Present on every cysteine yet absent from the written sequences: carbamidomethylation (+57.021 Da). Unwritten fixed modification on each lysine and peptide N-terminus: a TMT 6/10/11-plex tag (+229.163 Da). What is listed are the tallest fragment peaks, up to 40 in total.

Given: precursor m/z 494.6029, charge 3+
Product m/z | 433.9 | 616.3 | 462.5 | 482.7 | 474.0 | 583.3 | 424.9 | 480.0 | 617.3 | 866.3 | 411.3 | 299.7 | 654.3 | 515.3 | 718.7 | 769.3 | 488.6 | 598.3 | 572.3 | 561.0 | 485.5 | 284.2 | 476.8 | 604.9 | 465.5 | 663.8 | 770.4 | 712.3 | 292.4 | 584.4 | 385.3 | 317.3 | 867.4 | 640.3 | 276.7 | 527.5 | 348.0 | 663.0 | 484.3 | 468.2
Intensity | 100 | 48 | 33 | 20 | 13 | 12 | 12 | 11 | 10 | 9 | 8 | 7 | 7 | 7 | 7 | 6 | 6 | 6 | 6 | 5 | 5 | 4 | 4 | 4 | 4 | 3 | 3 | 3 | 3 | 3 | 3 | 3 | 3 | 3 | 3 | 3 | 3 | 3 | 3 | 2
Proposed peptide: SPTTPGETAHVR (0.99)
PTMs: only the fixed ones
Formula: C60[13C]4H105N18[15N]O21
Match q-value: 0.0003
Neutral mass: 1480.787 Da
Annotation:
- y8++, 433.9
- b4, 616.3
- y5 or y11++, 583.3
- y8-H2O++, 424.9
- b4 iso1, 617.3
- y8, 866.3
- y3, 411.3
- b11++, 654.3
- b3, 515.3
- y7, 769.3
- b4-H2O, 598.3
- b10++, 604.9
- y6, 712.3
- y7++, 385.3
- y8 iso1, 867.4
- y9++, 484.3

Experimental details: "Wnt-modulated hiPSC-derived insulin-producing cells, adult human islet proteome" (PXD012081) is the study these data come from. Organism of origin: Homo sapiens. The sample: run type: fraction series; material: hiPSC-derived pancreatic endocrine cells and adult pancreatic islets (mixed in TMT pool); extract: basic pH reversed-phase peptide fraction. The sample was digested using trypsin. Spectra were acquired by CID fragmentation; the instrument was Orbitrap Fusion. Low-resolution MS/MS; allow 0.5 m/z on fragment masses.